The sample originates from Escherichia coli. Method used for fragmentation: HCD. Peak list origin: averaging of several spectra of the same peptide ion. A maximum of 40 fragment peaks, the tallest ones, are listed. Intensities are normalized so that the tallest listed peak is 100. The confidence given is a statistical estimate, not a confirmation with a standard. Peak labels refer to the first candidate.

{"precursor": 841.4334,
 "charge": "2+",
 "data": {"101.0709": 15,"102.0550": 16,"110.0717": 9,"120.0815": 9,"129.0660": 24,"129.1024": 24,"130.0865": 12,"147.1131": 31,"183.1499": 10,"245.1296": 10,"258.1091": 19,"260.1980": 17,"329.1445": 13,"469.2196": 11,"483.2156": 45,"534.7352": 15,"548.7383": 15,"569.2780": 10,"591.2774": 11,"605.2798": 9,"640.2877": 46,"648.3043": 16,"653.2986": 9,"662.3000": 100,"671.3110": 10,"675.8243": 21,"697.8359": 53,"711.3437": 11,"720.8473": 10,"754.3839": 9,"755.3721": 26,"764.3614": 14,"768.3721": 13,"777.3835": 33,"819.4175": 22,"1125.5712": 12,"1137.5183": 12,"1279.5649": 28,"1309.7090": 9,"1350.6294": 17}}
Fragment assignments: y1 (147.1131), y2 (260.1980), b2 (129.0660), b3 (258.1091), b4 (329.1445), y1-H2O (129.1024), y1-NH3 (130.0865), a2 (101.0709), immonium E (102.0550)
Hits:
1) GAEAALTALEMINVLK with a potassium ion in place of a proton (+37.956 Da); the site is not settled, 0.90
Protein match: 6,7-dimethyl-8-ribityllumazine synthase (ribE, P61714)
Position in protein: 137-152